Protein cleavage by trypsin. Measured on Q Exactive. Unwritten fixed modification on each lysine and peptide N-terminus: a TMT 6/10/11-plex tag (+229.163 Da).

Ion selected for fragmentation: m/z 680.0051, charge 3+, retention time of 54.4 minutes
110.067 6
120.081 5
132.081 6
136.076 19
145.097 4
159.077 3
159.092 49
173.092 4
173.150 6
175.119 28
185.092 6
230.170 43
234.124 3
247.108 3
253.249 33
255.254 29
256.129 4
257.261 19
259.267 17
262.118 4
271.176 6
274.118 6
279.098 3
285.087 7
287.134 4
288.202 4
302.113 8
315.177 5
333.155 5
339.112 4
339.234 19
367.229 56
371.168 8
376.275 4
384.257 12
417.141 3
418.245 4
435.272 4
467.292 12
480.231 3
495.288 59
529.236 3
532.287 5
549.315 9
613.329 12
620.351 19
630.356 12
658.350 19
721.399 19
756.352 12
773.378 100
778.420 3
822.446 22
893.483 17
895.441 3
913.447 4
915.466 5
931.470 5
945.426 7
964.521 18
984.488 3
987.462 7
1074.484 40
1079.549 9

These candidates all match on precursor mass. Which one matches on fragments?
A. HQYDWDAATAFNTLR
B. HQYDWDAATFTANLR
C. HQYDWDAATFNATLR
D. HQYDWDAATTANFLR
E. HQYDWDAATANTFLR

The peptide is HQYDWDAATTANFLR (D).

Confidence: confident
Fragment ions: imm(F) at 120.081; imm(Y) at 136.076; AT-28 internal at 145.097; imm(W) at 159.092; AT internal at 173.092; y1 at 175.119; tag ion at 230.170; NF-28 internal at 234.124; NF internal at 262.118; y2-17 at 271.176; DW-28 internal at 274.118; YD internal at 279.098; TAN internal at 287.134; y2 at 288.202; DW internal at 302.113; ANF internal at 333.155; a1 at 339.234; b1 at 367.229; DWD internal at 417.141; y3-17 at 418.245; y3 at 435.272; a2 at 467.292; b5^2+ at 480.231; b2 at 495.288; b6-17^2+ at 529.236; y4-17 at 532.287; y4 at 549.315; y5 at 620.351; a3 at 630.356; b3 at 658.350; y6 at 721.399; b4-17 at 756.352; b4 at 773.378; y7 at 822.446; y8 at 893.483; y9 at 964.521; b6 at 1074.484; y10 at 1079.549